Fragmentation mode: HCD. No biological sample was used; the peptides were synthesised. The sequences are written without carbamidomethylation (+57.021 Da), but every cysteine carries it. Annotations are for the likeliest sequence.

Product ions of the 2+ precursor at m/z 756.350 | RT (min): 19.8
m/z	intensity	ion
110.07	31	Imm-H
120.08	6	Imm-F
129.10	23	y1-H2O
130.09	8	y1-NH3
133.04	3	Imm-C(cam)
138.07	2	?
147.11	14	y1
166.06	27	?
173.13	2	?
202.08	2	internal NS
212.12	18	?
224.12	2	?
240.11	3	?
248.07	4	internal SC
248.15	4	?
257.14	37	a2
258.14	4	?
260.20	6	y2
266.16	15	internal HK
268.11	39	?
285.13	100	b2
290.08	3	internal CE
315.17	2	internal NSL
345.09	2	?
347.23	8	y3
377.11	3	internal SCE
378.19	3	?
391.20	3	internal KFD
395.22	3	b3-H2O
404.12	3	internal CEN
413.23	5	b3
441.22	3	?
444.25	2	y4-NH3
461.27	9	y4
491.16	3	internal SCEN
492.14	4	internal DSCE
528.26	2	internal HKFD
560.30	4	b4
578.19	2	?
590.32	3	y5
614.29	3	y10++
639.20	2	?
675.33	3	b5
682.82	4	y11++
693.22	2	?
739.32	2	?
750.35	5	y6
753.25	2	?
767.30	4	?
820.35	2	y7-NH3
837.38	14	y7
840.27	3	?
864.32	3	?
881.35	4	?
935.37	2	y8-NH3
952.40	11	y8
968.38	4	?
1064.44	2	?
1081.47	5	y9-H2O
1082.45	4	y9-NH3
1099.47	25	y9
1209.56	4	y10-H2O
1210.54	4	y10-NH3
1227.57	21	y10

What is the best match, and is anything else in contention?
FHKFDSCENSLK
Posterior probability: 99%

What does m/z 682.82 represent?
m/z 682.82, ion y11++, the last 11 residues (HKFDSCENSLK), charge 2+.